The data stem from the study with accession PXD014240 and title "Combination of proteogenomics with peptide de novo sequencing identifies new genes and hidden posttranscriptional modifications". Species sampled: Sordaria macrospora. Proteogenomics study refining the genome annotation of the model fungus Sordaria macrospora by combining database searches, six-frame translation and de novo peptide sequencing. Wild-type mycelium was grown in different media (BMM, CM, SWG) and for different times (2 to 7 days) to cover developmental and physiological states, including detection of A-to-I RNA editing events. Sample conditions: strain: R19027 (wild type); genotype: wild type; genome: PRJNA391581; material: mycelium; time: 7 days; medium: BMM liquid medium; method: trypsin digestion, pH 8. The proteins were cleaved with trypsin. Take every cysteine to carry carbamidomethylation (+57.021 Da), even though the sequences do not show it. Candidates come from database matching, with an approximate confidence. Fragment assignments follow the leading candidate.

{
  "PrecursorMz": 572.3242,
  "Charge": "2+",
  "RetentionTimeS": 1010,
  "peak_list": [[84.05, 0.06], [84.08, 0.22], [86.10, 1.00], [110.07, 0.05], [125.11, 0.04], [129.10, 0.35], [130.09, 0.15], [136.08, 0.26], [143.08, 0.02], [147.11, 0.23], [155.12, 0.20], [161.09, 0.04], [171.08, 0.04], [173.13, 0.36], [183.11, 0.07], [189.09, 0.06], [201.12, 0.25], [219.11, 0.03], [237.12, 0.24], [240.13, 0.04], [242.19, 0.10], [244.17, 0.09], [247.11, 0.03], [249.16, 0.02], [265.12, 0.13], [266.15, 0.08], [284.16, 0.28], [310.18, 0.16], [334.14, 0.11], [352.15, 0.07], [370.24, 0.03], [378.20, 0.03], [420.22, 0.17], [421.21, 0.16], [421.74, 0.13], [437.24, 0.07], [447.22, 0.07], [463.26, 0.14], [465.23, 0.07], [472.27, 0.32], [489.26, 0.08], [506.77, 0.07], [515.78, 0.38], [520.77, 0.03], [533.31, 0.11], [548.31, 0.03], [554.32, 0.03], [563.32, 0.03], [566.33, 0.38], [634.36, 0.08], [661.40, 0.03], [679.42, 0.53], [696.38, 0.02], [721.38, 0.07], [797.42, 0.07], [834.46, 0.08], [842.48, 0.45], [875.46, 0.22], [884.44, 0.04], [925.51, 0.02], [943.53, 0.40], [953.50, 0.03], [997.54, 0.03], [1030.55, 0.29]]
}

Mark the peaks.
147.11,y1+ +K
310.18,y2+ +Y
566.33,y4+ +KQ
679.42,y5+ +L
842.48,y6+ +Y
421.74,y6++
943.53,y7+ +T
472.27,y7++
1030.55,y8+ +S
515.78,y8++
201.12,b2+ +LS
465.23,b4+ +TY
834.46,b7+ +LKQ
997.54,b8+ +Y
129.10,y1-H2O+
130.09,y1-NH3+
420.22,y3-H2O+
421.21,y3-NH3+
925.51,y7-H2O+
463.26,y7-H2O++
506.77,y8-H2O++
183.11,b2-H2O+
284.16,b3-H2O+
447.22,b4-H2O+
173.13,a2+
437.24,a4+
563.32,p-H2O++
161.09,internal ST-CO
171.08,internal ST-H2O
189.09,internal ST
237.12,internal TY-CO
242.19,internal LK
247.11,internal TY-H2O
265.12,internal TY
334.14,internal STY-H2O
352.15,internal STY
378.20,internal TYL
533.31,internal YLKQ
84.05,imm Q-NH3
84.08,imm K-NH3
86.10,imm L/I
136.08,imm Y

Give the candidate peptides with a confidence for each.
LSTYLKQYK
Probability correct: 0.99
Alternatives: none found